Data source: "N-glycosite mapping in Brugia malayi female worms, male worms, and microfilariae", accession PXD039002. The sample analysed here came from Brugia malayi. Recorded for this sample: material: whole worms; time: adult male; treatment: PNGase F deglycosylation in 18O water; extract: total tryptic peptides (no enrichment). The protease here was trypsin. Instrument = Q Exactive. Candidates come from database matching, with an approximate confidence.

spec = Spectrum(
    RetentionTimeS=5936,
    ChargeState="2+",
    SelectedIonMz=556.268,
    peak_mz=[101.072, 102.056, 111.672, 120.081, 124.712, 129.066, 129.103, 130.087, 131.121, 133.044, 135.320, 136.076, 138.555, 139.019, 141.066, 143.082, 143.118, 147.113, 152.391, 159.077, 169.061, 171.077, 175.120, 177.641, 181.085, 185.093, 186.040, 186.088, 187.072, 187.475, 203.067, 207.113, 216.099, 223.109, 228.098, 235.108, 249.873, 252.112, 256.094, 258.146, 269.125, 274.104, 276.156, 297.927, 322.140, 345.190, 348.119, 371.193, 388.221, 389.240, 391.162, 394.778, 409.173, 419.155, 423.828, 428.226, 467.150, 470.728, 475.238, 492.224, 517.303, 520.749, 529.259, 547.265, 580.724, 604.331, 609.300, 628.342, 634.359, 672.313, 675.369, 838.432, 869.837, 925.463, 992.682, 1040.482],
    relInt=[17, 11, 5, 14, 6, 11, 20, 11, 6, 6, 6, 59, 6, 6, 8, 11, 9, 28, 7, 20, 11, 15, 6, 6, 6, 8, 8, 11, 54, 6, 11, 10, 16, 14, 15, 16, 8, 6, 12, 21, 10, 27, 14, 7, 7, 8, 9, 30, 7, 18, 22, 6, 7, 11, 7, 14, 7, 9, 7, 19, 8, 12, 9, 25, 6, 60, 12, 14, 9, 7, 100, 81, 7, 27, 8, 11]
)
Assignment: AN[Deamidated]SYASQLEK
Confidence: very strong, 99%
Theoretical neutral mass: 1110.5193 Da
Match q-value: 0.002
Neutral mass: 1110.521 Da
Fragment assignments: 101.072: imm(Q) | 102.056: imm(E) | 129.103: y_1-H2O | 130.087: y_1-NH3 | 136.076: imm(Y) | 147.113: y_1 | 159.077: a_2 | 169.061: b_2-H2O | 187.072: b_2 | 203.067: internal N[Deamidated]S | 207.113: internal YA-CO | 216.099: internal SQ | 235.108: internal YA | 256.094: b_3-H2O | 258.146: y_2-H2O | 274.104: b_3 | 276.156: y_2 | 322.140: internal SYA | 371.193: internal QLE | 389.240: y_3 | 409.173: internal SYAS | 419.155: b_4-H2O | 517.303: y_4 | 520.749: y_9++ | 547.265: precursor-H2O++ | 604.331: y_5 | 675.369: y_6 | 838.432: y_7 | 925.463: y_8